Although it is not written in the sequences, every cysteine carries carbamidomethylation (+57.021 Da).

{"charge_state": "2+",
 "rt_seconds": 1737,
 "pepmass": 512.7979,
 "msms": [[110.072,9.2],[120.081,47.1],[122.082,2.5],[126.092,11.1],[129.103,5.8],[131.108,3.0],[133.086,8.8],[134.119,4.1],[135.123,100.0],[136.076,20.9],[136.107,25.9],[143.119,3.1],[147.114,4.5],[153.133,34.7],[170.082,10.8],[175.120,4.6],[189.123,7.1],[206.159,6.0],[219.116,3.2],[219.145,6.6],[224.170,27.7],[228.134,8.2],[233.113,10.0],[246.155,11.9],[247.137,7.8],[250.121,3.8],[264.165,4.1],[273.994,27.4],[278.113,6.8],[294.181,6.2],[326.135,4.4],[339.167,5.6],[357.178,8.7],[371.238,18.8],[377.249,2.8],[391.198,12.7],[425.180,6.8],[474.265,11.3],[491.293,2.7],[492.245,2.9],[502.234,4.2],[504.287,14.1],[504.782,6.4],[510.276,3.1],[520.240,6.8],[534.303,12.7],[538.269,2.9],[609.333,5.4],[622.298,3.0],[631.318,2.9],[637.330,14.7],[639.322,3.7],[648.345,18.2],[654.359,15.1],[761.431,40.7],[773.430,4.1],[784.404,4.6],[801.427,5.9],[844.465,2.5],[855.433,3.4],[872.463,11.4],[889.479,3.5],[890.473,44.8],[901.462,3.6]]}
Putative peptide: K[+6.0201]ELNYFAK[+6.0201]
Match confidence: 99%
Theoretical neutral mass: 1023.5792 Da | Precursor error: +2.0 ppm | Explained intensity: 76% | Protein match: Phosphoglycerate kinase 1 (Pgk1, P09411) | Protein's organism: Mus musculus | Measured neutral mass: 1023.581 Da
Marked peaks: 153.133 (y1), 224.170 (y2), 371.238 (y3), 534.303 (y4), 648.345 (y5), 761.431 (y6), 890.473 (y7), 264.165 (b2), 377.249 (b3), 491.293 (b4), 654.359 (b5), 801.427 (b6), 872.463 (b7), 135.123 (y1-H2O), 136.107 (y1-NH3), 206.159 (y2-H2O), 631.318 (y5-NH3), 247.137 (b2-NH3), 474.265 (b4-NH3), 637.330 (b5-NH3), 784.404 (b6-NH3), 855.433 (b7-NH3), 773.430 (a6), 844.465 (a7), 504.287 (p-NH3^2), 228.134 (internal LN), 250.121 (internal NY-CO), 278.113 (internal NY), 339.167 (internal ELN-H2O), 357.178 (internal ELN), 391.198 (internal LNY), 425.180 (internal NYF), 520.240 (internal ELNY), 538.269 (internal LNYF), 120.081 (F immonium), 136.076 (Y immonium)

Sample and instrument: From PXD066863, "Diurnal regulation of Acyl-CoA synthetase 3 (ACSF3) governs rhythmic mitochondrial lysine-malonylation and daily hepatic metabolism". The material is from Mus musculus. Recorded for this sample: material: liver; genotype: Acsf3 knockdown (sh-Acsf3); time: 21 hour; extract: anti-malonyl-lysine antibody enrichment; spike-in: heavy SILAC liver reference mix. The proteins had been digested by trypsin. Instrument: Orbitrap Exploris 480, HCD.